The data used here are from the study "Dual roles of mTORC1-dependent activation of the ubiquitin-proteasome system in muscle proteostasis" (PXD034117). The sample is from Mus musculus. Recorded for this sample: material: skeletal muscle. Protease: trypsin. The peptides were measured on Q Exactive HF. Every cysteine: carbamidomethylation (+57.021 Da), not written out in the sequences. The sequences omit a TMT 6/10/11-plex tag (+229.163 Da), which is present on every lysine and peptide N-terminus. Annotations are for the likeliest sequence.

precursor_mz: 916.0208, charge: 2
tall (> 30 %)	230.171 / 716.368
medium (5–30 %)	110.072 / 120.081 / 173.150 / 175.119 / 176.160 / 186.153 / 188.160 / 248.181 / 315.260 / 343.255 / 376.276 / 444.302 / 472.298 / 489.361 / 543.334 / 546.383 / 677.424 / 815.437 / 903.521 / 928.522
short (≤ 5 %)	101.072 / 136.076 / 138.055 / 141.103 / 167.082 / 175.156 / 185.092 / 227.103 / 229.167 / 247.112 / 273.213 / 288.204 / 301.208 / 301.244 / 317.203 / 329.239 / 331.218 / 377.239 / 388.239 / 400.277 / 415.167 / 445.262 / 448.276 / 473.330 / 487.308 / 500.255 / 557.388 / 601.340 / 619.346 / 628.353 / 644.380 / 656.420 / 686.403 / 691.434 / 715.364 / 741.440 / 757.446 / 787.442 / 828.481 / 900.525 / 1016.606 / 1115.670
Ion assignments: 376.276 [y1] | 489.361 [y2] | 546.383 [y3] | 677.424 [y4] | 903.521 [y6] | 1016.606 [y7] | 1115.670 [y8] | 343.255 [b1] | 472.298 [b2] | 601.340 [b3] | 716.368 [b4] | 815.437 [b5] | 928.522 [b6] | 315.260 [a1] | 444.302 [a2] | 787.442 [a5] | 900.525 [a6] | 227.103 [internal PE] | 415.167 [internal PEMG] | 230.171 [intact tag]
Call: LEEDVLPEMGIK (very high, 99%)
Mods: only the fixed ones
Elemental formula: C76[13C]8H141N15[15N]2O25S
Precursor mass error: +3.1 ppm
Bonds covered: 10 of 11
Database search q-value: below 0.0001
Protein match: Serine protease inhibitor A3K (Serpina3k, P07759)
Location: 323-334
Organism: Mus musculus
Measured neutral mass: 1830.027 Da
Stretches of unproven order: P7-E8